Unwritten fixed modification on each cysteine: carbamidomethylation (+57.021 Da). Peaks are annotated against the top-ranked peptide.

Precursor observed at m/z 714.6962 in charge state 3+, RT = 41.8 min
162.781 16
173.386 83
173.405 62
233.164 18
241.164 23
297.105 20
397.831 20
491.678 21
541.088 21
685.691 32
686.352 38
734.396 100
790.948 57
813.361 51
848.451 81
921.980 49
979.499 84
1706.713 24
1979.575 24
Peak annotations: 734.396 is y12++, 848.451 is y14++, 921.980 is y15++, 979.499 is y16++, 685.691 is y17+++
Leading candidate: SPDFDLPIEELDLTERPR 90%
Molecular formula: C94H148N24O33; Mass error: +1.3 ppm; Explained intensity: 42%; Bonds covered: 5 of 17; Source protein: DNA-directed RNA polymerase subunit alpha (rpoA, A0A0D8FWV2); Protein positions: 244-261; Residues the ladder does not order: D5-L6, P7-R18

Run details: Sample organism: Ferrimicrobium acidiphilum DSM 19497. Experimental condition: run type: fraction series; strain: DSM 19497; material: cells; fraction: basic reverse phase fraction 08. The protease here was trypsin. Peptides were fragmented with HCD and the spectra were recorded on Orbitrap Fusion.